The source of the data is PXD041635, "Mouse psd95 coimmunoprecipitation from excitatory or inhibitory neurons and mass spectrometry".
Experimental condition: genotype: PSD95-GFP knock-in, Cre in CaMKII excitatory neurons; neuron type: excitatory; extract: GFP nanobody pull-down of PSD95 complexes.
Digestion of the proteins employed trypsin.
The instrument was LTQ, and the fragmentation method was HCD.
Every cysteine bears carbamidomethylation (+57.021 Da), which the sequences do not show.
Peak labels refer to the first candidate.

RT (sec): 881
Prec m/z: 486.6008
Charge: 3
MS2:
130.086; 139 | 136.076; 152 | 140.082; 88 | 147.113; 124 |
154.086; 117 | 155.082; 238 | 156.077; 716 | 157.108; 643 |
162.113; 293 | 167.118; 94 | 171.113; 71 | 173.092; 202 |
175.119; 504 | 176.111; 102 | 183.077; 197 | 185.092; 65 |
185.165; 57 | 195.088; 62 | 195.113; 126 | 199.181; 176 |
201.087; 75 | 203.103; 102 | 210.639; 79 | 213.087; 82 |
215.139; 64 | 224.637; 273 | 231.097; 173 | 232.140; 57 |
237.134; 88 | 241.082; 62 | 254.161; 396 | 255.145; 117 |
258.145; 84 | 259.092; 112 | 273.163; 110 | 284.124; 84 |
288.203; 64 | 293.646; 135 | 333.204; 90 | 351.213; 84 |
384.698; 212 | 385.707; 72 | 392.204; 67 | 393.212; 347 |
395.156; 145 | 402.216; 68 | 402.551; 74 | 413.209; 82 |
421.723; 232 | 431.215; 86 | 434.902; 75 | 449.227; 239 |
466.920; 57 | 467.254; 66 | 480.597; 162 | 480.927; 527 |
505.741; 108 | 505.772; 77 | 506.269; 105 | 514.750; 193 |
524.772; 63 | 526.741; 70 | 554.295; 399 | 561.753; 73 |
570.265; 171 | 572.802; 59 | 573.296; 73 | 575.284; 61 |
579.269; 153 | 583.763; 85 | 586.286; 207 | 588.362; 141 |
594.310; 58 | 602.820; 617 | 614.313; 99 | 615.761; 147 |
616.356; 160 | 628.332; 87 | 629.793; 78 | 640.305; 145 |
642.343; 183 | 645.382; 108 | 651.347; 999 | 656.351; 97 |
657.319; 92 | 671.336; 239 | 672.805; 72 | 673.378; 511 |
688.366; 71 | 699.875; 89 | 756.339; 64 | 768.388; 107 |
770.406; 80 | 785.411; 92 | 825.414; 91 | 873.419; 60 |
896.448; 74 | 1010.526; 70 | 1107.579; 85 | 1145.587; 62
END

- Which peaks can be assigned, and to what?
  y1 = 175.119, y6 = 688.366, y7 = 785.411, y7++ = 393.212, y8++ = 421.723, y10 = 1010.526, y10++ = 505.772, y11 = 1107.579, y11++ = 554.295, y12++ = 602.820, y12+++ = 402.216, y13++ = 651.347, b2 = 254.161, b3 = 351.213, b3++ = 176.111, b4++ = 224.637, b5++ = 273.163, b6 = 616.356, b7 = 673.378, b13++ = 642.343, y1-H2O = 157.108, y5-NH3 = 614.313, y6-NH3 = 671.336, y7-NH3 = 768.388, y7-NH3++ = 384.698, y8-NH3 = 825.414, y8-NH3++ = 413.209, y9-NH3 = 896.448, y12-NH3++ = 594.310, b2-NH3 = 237.134, b3-H2O = 333.204, b7-NH3 = 656.351, a6 = 588.362, a7 = 645.382, precursor-H2O+++ = 480.597, precursor-NH3+++ = 480.927, GP internal = 155.082, PP-CO internal = 167.118, PP internal = 195.113, y12+++ M+1 = 402.551

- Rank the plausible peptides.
  1. RPPPPAGPGGGWRR	99%